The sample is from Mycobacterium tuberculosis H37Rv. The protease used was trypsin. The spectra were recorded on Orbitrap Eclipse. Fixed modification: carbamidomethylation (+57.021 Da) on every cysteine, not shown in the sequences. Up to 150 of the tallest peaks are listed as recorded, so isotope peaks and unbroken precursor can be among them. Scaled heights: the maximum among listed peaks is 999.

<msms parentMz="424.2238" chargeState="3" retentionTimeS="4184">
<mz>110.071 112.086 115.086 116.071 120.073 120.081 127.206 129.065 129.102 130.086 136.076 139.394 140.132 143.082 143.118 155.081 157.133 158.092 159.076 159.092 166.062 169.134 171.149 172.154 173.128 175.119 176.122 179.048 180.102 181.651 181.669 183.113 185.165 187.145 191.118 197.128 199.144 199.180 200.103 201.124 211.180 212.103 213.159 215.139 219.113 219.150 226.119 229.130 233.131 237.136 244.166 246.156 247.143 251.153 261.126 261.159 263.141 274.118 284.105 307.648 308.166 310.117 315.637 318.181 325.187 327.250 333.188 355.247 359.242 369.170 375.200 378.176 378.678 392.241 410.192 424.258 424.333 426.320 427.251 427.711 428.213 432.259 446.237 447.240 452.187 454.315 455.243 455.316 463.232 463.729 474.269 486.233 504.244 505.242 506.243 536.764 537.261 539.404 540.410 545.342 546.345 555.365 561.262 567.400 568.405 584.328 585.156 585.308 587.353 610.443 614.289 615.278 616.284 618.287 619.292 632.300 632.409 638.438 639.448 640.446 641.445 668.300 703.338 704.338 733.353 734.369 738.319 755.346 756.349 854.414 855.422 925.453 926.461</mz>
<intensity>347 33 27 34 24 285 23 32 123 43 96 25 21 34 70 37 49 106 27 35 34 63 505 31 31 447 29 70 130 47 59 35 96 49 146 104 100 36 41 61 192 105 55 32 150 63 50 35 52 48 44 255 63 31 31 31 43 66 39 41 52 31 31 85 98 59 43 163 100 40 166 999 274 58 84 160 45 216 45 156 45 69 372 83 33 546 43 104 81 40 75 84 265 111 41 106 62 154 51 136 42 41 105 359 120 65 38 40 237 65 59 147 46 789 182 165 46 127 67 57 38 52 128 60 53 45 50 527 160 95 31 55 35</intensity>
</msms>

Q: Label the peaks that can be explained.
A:
y1+ 175.119
y3+ 375.200
y4+ 446.237
y5+ 561.262
y6+ 618.287
y7+ 755.346
y7++ 378.176
y8+ 854.414
y8++ 427.711
y9+ 925.453
y9++ 463.232
y10++ 536.764
b2+ 199.144
y1-NH3+ 158.092
y7-NH3+ 738.319
y7-H2O++ 369.170
a2+ 171.149
AA-CO internal 115.086
AA internal 143.082
FA-CO internal 191.118
FA internal 219.113
VF-CO internal 219.150
VH internal 237.136
VF internal 247.143
HGD internal 310.117
VFA internal 318.181
FAVH internal 455.243
imm H 110.071
imm R-NH3 112.086
imm F 120.081
a2+ 13C 172.154
y1+ 13C 176.122
y7++ 13C 378.678
y8++ 13C 428.213
y4+ 13C 447.240
y9++ 13C 463.729
y10++ 13C 537.261
y6+ 13C 619.292
y7+ 13C 756.349
y8+ 13C 855.422
y9+ 13C 926.461

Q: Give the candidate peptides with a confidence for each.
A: VVFAVHGDAAER (98%)
Likely also present: RVVVLAQEEAR, charge 3, m/z 423.91; its peaks: y2+ 246.156, b3+ 355.247, b4+ 454.315, y4+ 504.244, b5+ 567.400, y5+ 632.300, b6+ 638.438, y6+ 703.338